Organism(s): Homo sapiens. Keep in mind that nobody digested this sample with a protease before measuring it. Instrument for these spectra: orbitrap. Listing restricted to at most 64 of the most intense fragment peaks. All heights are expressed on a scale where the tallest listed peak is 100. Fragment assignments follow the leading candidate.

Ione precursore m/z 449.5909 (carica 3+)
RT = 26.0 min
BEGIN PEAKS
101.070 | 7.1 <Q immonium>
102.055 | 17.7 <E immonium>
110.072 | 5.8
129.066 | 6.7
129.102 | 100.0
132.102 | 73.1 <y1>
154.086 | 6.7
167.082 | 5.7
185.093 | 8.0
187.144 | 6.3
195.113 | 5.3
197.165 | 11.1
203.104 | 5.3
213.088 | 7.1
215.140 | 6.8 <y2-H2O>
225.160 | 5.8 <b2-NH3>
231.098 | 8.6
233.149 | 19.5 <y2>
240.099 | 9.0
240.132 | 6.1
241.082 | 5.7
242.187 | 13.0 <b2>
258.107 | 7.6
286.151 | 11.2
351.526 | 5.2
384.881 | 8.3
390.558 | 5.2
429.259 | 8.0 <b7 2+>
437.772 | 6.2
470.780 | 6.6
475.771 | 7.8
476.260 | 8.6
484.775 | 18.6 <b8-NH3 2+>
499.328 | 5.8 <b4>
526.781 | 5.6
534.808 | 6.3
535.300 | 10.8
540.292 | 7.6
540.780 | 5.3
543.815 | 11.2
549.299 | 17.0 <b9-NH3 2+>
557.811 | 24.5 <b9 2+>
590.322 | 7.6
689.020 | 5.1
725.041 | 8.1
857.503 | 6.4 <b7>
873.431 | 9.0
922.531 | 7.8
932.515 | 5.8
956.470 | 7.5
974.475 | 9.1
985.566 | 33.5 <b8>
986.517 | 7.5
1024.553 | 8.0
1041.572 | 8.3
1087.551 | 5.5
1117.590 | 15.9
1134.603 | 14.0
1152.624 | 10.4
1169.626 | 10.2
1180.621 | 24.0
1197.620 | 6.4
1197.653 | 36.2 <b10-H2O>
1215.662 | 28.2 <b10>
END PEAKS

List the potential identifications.
KLKEKTEQETL - 0.99